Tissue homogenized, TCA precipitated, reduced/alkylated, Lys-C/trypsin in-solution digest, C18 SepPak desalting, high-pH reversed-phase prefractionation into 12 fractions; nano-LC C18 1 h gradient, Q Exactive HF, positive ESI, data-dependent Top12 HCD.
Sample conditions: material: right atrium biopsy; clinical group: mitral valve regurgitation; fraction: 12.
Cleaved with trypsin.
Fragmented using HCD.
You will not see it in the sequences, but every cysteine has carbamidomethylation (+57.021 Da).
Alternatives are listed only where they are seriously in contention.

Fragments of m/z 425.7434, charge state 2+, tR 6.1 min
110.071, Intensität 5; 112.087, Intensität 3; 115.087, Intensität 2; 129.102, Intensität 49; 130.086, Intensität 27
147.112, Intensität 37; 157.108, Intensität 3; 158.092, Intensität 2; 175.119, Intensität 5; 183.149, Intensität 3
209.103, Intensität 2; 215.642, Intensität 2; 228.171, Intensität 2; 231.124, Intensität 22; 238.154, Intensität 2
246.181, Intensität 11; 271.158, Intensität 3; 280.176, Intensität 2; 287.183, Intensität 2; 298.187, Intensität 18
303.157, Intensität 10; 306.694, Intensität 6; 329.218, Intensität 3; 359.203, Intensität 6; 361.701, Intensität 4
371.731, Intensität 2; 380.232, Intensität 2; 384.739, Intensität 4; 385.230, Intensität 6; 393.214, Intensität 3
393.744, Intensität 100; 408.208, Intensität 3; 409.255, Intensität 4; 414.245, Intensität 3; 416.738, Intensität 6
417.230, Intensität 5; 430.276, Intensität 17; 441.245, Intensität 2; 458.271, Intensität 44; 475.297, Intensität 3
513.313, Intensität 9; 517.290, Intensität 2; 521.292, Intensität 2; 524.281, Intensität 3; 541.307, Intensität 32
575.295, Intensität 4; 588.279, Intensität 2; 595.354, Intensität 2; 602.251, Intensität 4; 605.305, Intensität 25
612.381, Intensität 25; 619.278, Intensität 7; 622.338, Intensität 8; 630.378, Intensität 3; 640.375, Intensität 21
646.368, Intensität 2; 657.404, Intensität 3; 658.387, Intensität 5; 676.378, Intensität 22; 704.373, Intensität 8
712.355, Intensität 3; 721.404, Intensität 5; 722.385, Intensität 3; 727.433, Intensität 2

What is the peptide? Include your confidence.
1) RTTVM(+15.99)VK, confident, 99%

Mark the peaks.
mz,ion
112.087,imm(R-NH3)
129.102,y(1)-H2O
130.086,y(1)-NH3
147.112,y(1)
228.171,y(2)-H2O
246.181,y(2)
303.157,b(5) 2+
329.218,y(3)-CH4SO
359.203,b(3)
393.214,y(3)
393.744,parent-CH4SO 2+
416.738,parent-H2O 2+
417.230,parent-NH3 2+
430.276,a(4)
441.245,b(4)-NH3
458.271,b(4)
541.307,b(5)-CH4SO
588.279,b(5)-NH3
605.305,b(5)
630.378,y(6)-CH4SO
640.375,b(6)-CH4SO
676.378,a(6)
704.373,b(6)

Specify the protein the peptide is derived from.
Alpha-2-macroglobulin (A2M, P01023), residues 117 to 123.

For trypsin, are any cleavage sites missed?
Number missed: 1, directly after R1.